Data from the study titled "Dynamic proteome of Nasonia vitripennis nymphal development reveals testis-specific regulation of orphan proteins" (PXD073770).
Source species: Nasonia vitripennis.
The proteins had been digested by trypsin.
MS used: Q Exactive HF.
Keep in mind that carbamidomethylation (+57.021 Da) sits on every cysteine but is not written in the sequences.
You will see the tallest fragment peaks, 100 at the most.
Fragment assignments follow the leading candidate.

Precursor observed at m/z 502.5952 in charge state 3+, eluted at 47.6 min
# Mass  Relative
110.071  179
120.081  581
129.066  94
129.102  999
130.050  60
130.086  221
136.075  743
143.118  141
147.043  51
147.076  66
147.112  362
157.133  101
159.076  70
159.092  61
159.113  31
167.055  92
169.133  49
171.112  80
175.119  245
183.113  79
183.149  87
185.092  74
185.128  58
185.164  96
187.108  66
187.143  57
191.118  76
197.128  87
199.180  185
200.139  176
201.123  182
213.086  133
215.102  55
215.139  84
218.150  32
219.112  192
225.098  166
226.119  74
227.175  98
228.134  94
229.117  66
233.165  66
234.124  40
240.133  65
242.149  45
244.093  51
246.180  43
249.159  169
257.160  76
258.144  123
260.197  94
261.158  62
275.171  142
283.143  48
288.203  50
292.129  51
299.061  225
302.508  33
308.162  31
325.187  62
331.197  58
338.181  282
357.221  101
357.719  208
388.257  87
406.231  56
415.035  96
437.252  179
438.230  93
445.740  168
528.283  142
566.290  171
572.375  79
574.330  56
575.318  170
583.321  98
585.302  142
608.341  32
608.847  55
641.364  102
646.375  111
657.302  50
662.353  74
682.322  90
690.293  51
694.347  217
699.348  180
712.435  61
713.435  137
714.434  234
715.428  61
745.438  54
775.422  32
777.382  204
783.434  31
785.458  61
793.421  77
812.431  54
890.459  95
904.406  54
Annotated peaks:
y1 +K	147.112
y2 +Q	275.171
y3 +Y	438.230
y4 +F	585.302
y5 +N	699.348
y6 +I	812.431
b2 +SH	225.098
b3 +L	338.181
b4 +V	437.252
b5 +E	566.290
b6 +Q	694.347
y1-H2O	129.102
y1-NH3	130.086
y2-H2O	257.160
y2-NH3	258.144
y5-NH3	682.322
imm(H)	110.071
imm(F)	120.081
imm(Y)	136.075
Assignment: SHLVEQINFYQK 0.99
Elemental formula: C69H104N18O20
Monoisotopic mass: 1504.7674 Da
Explained intensity: 41%
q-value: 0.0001
From protein: Sorting nexin (100117499, A0A7M7G3E6)
Taxon: Nasonia vitripennis
Neutral mass: 1504.764 Da